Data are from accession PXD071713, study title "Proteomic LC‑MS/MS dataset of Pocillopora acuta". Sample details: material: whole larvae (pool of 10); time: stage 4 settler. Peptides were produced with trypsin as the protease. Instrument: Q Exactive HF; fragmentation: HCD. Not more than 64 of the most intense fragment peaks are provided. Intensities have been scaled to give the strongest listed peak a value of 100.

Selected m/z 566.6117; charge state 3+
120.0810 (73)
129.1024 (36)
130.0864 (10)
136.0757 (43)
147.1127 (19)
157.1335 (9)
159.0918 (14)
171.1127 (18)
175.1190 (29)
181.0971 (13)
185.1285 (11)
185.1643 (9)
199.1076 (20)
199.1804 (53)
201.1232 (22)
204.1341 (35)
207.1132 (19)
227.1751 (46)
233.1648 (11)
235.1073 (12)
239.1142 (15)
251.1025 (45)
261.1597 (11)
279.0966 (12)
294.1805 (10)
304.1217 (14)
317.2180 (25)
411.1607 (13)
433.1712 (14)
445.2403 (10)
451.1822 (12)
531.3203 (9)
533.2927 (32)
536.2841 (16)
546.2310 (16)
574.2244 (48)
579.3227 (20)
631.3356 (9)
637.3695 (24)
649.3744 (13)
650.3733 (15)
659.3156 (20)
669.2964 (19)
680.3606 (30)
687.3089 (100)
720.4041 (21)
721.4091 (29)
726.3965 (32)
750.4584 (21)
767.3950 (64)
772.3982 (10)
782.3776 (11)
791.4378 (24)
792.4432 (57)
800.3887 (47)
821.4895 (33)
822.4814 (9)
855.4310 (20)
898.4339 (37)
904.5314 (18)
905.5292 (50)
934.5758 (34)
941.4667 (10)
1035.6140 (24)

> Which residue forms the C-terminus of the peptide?
Lysine [K].

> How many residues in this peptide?
A total of 15 residues.

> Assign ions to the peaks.
120.0810 is immonium F | 129.1024 is y(1)-H2O | 130.0864 is y(1)-NH3 | 136.0757 is immonium Y | 147.1127 is y(1) | 204.1341 is y(2) | 239.1142 is b(2) | 317.2180 is y(3) | 411.1607 is b(4) | 451.1822 is internal SFSE | 533.2927 is y(5) | 546.2310 is a(5) | 574.2244 is b(5) | 659.3156 is a(6) | 669.2964 is b(6)-H2O | 680.3606 is y(6) | 687.3089 is b(6) | 767.3950 is y(7) | 772.3982 is a(7) | 782.3776 is b(7)-H2O | 800.3887 is b(7) | 898.4339 is y(8)

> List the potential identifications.
THGDYLLMSFSEIGK
Confidence in the match: 99%
Lower-ranked matches: none in contention

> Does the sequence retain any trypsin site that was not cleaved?
None were missed.

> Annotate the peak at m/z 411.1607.
The ion observed at m/z 411.1607 is b(4). It represents the first 4 residues (THGD), charge 1+.

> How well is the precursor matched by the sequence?
The calculated m/z equals 566.6116; accordingly, the error equals +0.1 ppm.